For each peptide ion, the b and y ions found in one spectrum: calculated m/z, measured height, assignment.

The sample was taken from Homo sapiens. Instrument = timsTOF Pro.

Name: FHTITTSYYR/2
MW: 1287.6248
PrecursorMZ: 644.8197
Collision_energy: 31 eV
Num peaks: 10
285.135 999 b2
386.182 875 b3
499.266 433 b4
501.246 380 y3
588.278 230 y4
600.314 256 b5
689.325 274 y5
790.373 177 y6
903.457 203 y7
1004.505 407 y8

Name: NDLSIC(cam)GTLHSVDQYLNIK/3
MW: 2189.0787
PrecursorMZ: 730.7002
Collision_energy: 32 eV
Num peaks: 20
230.077 989 b2
343.161 999 b3
374.240 471 y3
430.193 596 b4
487.324 298 y4
608.820 432 y10^2
650.387 653 y5
665.362 509 y11^2
744.396 538 y13^2
778.446 528 y6
824.412 423 y14^2
880.954 730 y15^2
893.473 327 y7
924.470 903 y16^2
981.012 711 y17^2
992.541 461 y8
1038.525 250 y18^2
1079.573 451 y9
1216.632 96 y10
1487.785 86 y13

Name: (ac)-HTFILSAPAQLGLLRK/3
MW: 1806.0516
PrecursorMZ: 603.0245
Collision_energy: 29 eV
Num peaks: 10
293.705 571 y5^2
303.214 209 y2
350.247 628 y6^2
416.298 400 y3
529.382 342 y4
554.793 999 b10^2
586.404 695 y5
699.488 295 y6
1108.579 86 b10
1278.684 428 b12

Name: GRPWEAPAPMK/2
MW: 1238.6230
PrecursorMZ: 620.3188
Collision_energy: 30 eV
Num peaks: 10
375.206 616 y3
446.243 999 y4
497.262 404 b4
543.296 605 y5
626.305 484 b5
697.342 101 b6
743.376 525 y7
865.432 404 b8
1026.508 394 y9
1093.525 424 b10

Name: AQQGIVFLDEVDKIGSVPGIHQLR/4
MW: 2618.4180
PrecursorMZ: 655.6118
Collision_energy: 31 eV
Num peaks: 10
410.743 768 y7^2
553.320 448 y4
588.846 359 y11^2
807.430 986 b15^2
820.479 577 y7
824.462 999 y15^2
881.976 256 y16^2
919.547 269 y8
1061.586 704 y19^2
1419.807 128 y13

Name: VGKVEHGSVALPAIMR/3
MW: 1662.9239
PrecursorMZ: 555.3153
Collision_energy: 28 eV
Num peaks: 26
257.155 313 b5^2
285.192 117 b3
294.170 235 y5^2
306.159 287 y2
397.711 43 b8^2
419.243 161 y3
447.246 243 b9^2
482.764 669 b10^2
490.281 239 y4
513.303 117 b5
539.306 87 b11^2
576.321 161 y11^2
587.333 999 y5
650.362 113 b6
690.377 261 y13^2
700.417 252 y6
707.383 269 b7
771.455 243 y7
782.935 235 y15^2
794.416 235 b8
870.523 161 y8
893.484 96 b9
964.521 43 b10
1014.576 96 y10
1077.605 226 b11
1151.635 39 y11

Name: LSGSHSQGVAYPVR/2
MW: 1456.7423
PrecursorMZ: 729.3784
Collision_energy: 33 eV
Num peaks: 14
371.240 506 y3
482.236 397 b5
534.303 520 y4
569.268 999 b6
605.341 150 y5
697.326 150 b7
704.409 725 y6
754.348 410 b8
761.430 602 y7
889.489 835 y8
924.453 246 b10
976.521 315 y9
1087.517 123 b11
1113.580 903 y10

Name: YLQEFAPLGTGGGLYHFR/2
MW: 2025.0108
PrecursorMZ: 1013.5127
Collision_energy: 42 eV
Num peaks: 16
405.213 125 b3
459.246 102 y3
534.256 545 b4
681.324 227 b5
752.361 238 b6
906.458 488 y8
962.498 216 b8
1007.506 999 y9
1019.520 102 b9
1064.527 659 y10
1120.567 284 b10
1274.664 397 y12
1345.701 329 y13
1492.770 545 y14
1567.779 318 b15
1621.812 102 y15

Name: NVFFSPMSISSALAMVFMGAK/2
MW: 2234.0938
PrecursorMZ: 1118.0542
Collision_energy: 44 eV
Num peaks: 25
275.171 306 y3
361.187 999 b3
406.212 347 y4
508.255 540 b4
553.280 184 y5
595.287 601 b5
652.349 469 y6
692.340 92 b6
783.389 510 y7
823.381 122 b7
854.426 438 y8
910.413 275 b8
967.510 92 y9
1023.497 489 b9
1038.547 591 y10
1110.529 102 b10
1125.579 194 y11
1212.612 255 y12
1325.696 92 y13
1412.728 214 y14
1452.719 357 b14
1543.768 92 y15
1583.760 235 b15
1640.821 377 y16
1682.828 92 b16

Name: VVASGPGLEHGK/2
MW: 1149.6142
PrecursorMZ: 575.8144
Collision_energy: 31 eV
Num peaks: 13
341.193 395 y3
357.213 267 b4
414.235 215 b5
470.236 633 y4
583.320 401 y5
640.341 273 y6
681.393 52 b8
737.394 859 y7
794.416 796 y8
881.448 511 y9
947.495 186 b10
952.485 999 y10
1051.553 354 y11

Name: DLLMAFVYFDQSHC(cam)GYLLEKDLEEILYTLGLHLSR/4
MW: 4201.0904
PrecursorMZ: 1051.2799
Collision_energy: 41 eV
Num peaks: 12
262.151 478 y2
342.202 999 b3
473.243 365 b4
512.294 191 y4
544.280 182 b5
682.399 434 y6
691.348 356 b6
790.417 321 b7
896.531 182 y8
953.480 78 b8
1059.595 469 y9
1172.679 478 y10

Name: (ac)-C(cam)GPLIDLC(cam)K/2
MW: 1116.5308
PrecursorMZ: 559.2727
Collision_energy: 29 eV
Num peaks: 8
307.143 999 y2
420.228 306 y3
470.207 932 b4
535.254 426 y4
583.291 626 b5
698.318 813 b6
811.402 853 b7
971.432 293 b8

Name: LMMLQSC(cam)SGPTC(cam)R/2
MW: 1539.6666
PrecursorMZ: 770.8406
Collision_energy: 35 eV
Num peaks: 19
245.132 475 b2
335.150 255 y2
376.172 999 b3
436.197 460 y3
489.256 343 b4
533.250 857 y4
590.271 612 y5
617.315 637 b5
677.304 563 y6
704.347 103 b6
837.334 181 y7
864.378 176 b7
924.366 676 y8
951.410 318 b8
1052.425 558 y9
1165.509 416 y10
1206.532 377 b11
1296.549 289 y11
1427.590 118 y12

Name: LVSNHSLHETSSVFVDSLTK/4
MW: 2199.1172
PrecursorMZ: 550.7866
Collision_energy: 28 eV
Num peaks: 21
248.160 125 y2
300.192 302 b3
331.690 368 y6^2
361.245 158 y3
405.224 158 y7^2
448.277 552 y4
509.259 59 b9^2
541.790 283 y10^2
559.783 388 b10^2
563.304 999 y5
603.299 145 b11^2
638.326 624 b6
646.815 270 b12^2
662.372 579 y6
696.349 296 b13^2
751.410 315 b7
809.440 375 y7
888.469 250 b8
920.447 59 b17^2
1017.511 66 b9
1205.591 59 b11